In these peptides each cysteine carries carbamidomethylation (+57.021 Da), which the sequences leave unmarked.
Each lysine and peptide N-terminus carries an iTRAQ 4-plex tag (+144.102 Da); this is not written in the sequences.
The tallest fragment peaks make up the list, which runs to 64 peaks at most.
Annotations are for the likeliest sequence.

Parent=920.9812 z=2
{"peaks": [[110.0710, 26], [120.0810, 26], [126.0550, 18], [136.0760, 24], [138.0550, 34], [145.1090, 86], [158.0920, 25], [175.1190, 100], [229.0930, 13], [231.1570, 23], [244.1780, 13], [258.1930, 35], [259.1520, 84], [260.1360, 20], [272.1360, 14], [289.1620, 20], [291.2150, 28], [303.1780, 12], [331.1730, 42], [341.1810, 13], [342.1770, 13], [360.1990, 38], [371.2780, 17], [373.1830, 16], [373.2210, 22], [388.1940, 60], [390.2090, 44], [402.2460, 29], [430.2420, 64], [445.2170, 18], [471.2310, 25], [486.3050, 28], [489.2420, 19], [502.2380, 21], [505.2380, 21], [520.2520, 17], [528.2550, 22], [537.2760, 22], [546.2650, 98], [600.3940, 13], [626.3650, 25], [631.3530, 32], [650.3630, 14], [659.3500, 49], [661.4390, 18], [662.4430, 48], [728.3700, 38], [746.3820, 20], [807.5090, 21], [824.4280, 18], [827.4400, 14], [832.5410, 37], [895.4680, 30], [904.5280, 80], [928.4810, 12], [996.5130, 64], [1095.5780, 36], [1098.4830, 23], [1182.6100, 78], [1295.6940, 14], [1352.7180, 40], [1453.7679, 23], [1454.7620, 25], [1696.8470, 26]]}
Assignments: 120.08 -> immonium F; 145.11 -> whole tag; 158.09 -> y1-17; 175.12 -> y1; 231.16 -> a1; 259.15 -> b1; 272.14 -> y3-17; 289.16 -> y3; 360.20 -> a2; 373.18 -> y4-17; 388.19 -> b2; 390.21 -> y4; 471.23 -> b3-18; 489.24 -> b3; 520.25 -> y5-17; 528.26 -> b4-18; 537.28 -> y5; 546.27 -> b4; 631.35 -> a5; 650.36 -> y6; 659.35 -> b5; 728.37 -> b6-18; 746.38 -> b6; 824.43 -> y8; 827.44 -> b7-18; 895.47 -> y9; 928.48 -> b8-18; 996.51 -> y10; 1095.58 -> y11; 1182.61 -> y12; 1295.69 -> y13; 1352.72 -> y14; 1453.77 -> y15; 1454.76 -> y15 iso1
Peptide: NETGLSVTASSLFTGGR [near certain]
Molecular formula: C75[13C]3H129N22[15N]O28; Calculated monoisotopic mass: 1839.9448 Da; Bond coverage: 14 of 16; Taxon: Mus musculus; Order not fixed by the main ion series: none

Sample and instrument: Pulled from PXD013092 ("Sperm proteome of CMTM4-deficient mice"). The sample is from Mus musculus. Sample conditions: material: sperm; itraq mix: Cmtm4 knockout and wild type. The enzyme used for digestion was trypsin. For these measurements the instrument was Q Exactive.